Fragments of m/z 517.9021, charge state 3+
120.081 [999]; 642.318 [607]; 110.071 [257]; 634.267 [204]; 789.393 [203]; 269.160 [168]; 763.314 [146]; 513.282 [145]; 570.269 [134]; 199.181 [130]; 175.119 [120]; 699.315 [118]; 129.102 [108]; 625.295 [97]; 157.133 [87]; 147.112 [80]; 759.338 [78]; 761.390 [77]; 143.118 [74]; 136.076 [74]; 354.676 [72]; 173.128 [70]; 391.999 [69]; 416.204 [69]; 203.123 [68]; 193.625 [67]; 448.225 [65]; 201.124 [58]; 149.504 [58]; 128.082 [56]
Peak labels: y2 (269.160), y3 (416.204), y5 (634.267), y6 (763.314), b4 (513.282), b5 (642.318), b6 (789.393), y5-CH4SO (570.269), y6-CH4SO (699.315), b5-NH3 (625.295), Imm-H (110.071), Imm-F (120.081)
Call: QRIDEFESMM(ox)HL [moderate]; QRIDEFESM(ox)MHL [very weak]
The doubt is over which residue is modified.

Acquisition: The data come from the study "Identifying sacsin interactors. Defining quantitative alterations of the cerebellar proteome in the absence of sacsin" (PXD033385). The study covers Homo sapiens and Mus musculus. Recorded for this sample: strain: C57BL/6; material: cerebellum; genotype: Sacs knockout; extract: whole tissue lysate (8 M urea); method: Orbitrap Exploris 480. The digestion used trypsin. The technique used to fragment the peptides was HCD.